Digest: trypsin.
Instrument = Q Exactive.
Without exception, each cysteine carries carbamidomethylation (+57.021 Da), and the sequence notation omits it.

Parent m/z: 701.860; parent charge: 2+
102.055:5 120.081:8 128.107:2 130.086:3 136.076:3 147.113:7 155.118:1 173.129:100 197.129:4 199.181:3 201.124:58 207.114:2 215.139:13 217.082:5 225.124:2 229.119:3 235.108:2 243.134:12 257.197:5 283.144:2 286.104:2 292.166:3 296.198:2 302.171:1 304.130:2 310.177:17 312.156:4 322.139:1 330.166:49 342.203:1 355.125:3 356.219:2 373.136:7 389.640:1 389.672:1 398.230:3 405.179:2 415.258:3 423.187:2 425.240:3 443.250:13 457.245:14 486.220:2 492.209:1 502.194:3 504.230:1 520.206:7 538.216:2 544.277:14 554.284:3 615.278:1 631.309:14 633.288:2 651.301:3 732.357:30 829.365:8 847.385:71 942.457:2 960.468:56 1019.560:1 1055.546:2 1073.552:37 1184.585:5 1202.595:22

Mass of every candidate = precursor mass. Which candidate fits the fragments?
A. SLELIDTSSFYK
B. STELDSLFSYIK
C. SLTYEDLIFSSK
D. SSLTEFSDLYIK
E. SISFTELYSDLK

Option A.

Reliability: 99%
Matched peaks: 102.06 is E immonium | 120.08 is F immonium | 130.09 is y1-NH3 | 136.08 is Y immonium | 147.11 is y1 | 173.13 is a2 | 201.12 is b2 | 207.11 is int. SF-CO | 215.14 is int. LE-CO | 217.08 is int. DT | 225.12 is int. LE-H2O | 229.12 is int. ID | 235.11 is int. SF | 243.13 is int. LE | 292.17 is y2-H2O | 302.17 is a3 | 304.13 is int. SSF-H2O | 310.18 is y2 | 312.16 is b3-H2O | 322.14 is int. SSF | 330.17 is b3 | 342.20 is int. LID | 356.22 is int. LEL | 415.26 is a4 | 423.19 is int. TSSF | 425.24 is b4-H2O | 443.25 is b4 | 457.25 is y3 | 544.28 is y4 | 631.31 is y5 | 732.36 is y6 | 829.37 is y7-H2O | 847.39 is y7 | 942.46 is y8-H2O | 960.47 is y8 | 1055.55 is y9-H2O | 1073.55 is y9 | 1184.59 is y10-H2O | 1202.60 is y10